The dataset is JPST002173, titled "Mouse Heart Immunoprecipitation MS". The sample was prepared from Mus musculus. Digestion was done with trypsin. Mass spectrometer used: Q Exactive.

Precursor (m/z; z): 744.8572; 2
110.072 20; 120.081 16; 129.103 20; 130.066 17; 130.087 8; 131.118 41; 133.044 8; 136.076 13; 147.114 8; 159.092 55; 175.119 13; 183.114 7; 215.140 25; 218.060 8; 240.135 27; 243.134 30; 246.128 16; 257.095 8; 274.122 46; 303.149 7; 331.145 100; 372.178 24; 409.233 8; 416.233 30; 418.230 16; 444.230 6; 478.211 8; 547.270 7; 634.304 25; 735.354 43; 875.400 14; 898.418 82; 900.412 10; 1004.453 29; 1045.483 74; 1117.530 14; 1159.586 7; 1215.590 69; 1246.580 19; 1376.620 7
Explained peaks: y1 (147.114), y4 (418.230), y5 (547.270), y6 (634.304), y7 (735.354), y8 (898.418), y9 (1045.483), y11 (1215.590), b2 (274.122), b3 (331.145), b4 (444.230), y1-H2O (129.103), y1-NH3 (130.087), a2 (246.128), a3 (303.149), a4 (416.233), int C(cam)G (218.060), int C(cam)GLF (478.211), Imm-F (120.081), Imm-C(cam) (133.044), Imm-Y (136.076)
First choice: LC(cam)GLFYTSEEAAK (confidence 0.99)
Modified residues: carbamidomethylation on C2; Calculated mass: 1487.6966 Da; Error: +2.2 ppm; Share of listed intensity explained: 62%; Cleavages seen: 9 of 12; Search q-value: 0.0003; Source protein: RNA-binding protein 20 (Rbm20, Q3UQS8); Residues: 1137-1149; Order taken from the database: L1-C2, E10-A12